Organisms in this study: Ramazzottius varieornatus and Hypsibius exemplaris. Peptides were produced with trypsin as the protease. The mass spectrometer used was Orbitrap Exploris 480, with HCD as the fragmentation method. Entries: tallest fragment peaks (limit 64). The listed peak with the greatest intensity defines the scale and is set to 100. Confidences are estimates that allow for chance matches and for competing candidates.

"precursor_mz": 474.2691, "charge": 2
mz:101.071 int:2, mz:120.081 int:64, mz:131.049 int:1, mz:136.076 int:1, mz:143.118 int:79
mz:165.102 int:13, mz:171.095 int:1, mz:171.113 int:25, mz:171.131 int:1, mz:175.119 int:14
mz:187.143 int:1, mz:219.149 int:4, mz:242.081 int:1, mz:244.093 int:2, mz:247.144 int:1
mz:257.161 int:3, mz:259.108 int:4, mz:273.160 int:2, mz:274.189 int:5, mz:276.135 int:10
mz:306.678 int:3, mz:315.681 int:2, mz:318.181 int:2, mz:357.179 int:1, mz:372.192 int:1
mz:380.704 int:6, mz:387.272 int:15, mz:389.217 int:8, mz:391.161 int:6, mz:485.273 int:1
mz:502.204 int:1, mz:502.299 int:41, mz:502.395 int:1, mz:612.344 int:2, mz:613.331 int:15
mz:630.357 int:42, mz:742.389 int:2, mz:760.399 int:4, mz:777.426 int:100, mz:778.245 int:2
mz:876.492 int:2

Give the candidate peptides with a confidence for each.
AVFQDIVR - 99%

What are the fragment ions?
y1	175.119
y2	274.189
y3	387.272
y4	502.299
y5	630.357
y5++	315.681
y6	777.426
y6++	389.217
y7	876.492
b2	171.113
b3	318.181
y2-NH3	257.161
y4-NH3	485.273
y5-H2O	612.344
y5-NH3	613.331
y5-H2O++	306.678
y6-NH3	760.399
y6-NH3++	380.704
a2	143.118
internal VF-CO	219.149
internal QD	244.093
internal VF	247.144
internal FQ	276.135
internal QDI	357.179
internal FQD	391.161
imm Q	101.071
imm F	120.081

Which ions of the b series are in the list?
b2 and b3.